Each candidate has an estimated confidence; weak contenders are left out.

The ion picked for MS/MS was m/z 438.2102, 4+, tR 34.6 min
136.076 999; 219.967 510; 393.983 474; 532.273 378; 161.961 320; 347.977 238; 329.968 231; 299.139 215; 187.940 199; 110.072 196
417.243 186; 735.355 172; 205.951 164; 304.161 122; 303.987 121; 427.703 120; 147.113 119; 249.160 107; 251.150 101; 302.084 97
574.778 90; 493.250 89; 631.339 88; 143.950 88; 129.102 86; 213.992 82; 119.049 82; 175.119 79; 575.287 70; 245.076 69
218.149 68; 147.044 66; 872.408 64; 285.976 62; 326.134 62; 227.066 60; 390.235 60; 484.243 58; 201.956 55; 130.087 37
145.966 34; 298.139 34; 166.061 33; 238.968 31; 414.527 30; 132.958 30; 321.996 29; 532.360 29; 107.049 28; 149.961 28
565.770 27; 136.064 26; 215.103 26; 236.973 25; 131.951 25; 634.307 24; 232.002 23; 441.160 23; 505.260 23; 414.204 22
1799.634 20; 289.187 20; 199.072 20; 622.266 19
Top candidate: M[Oxidation]YKYYIHTEDTAAK
Est. probability: 99%
Modifications: oxidation on M1; Calculated mass: 1748.8080 Da; Bond coverage: 10 of 13; Taxon: Arabidopsis thaliana; Neutral mass: 1748.812 Da; Order not shown by the fragments: M1-Y4
Labelled peaks:
136.076 999 = imm(Y); 219.967 510 = ?; 393.983 474 = ?; 532.273 378 = ?; 161.961 320 = ?; 347.977 238 = ?; 329.968 231 = ?; 299.139 215 = ?; 187.940 199 = ?; 110.072 196 = imm(H)
417.243 186 = ?; 735.355 172 = y7+; 205.951 164 = ?; 304.161 122 = ?; 303.987 121 = ?; 427.703 120 = y8-H2O++; 147.113 119 = y1+; 249.160 107 = ?; 251.150 101 = ?; 302.084 97 = ?
574.778 90 = y10++; 493.250 89 = y9++; 631.339 88 = ?; 143.950 88 = ?; 129.102 86 = y1-H2O+; 213.992 82 = ?; 119.049 82 = ?; 175.119 79 = ?; 575.287 70 = ?; 245.076 69 = ?
218.149 68 = y2+; 147.044 66 = ?; 872.408 64 = y8+; 285.976 62 = ?; 326.134 62 = ?; 227.066 60 = ?; 390.235 60 = y4+; 484.243 58 = y9-H2O++; 201.956 55 = ?; 130.087 37 = y1-NH3+
145.966 34 = ?; 298.139 34 = ?; 166.061 33 = ?; 238.968 31 = ?; 414.527 30 = ?; 132.958 30 = ?; 321.996 29 = ?; 532.360 29 = ?; 107.049 28 = ?; 149.961 28 = ?
565.770 27 = y10-H2O++; 136.064 26 = ?; 215.103 26 = ?; 236.973 25 = ?; 131.951 25 = ?; 634.307 24 = y6+; 232.002 23 = ?; 441.160 23 = ?; 505.260 23 = y5+; 414.204 22 = ?
1799.634 20 = ?; 289.187 20 = y3+; 199.072 20 = ?; 622.266 19 = ?

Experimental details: Material from Arabidopsis thaliana was analysed. Atlas of the proteome and phosphoproteome of 30 tissues of Arabidopsis thaliana Col-0, with protein complex profiling by size-exclusion chromatography in leaf, flower and root, and a seed protein chase experiment with cycloheximide or MG132 over 8 to 24 h. Each sample was deeply fractionated offline, so runs are fractions of samples. The sample: strain: Columbia-0; genotype: wild type. Protein cleavage by trypsin. Peptides were fragmented with HCD and the spectra were recorded on Q Exactive HF.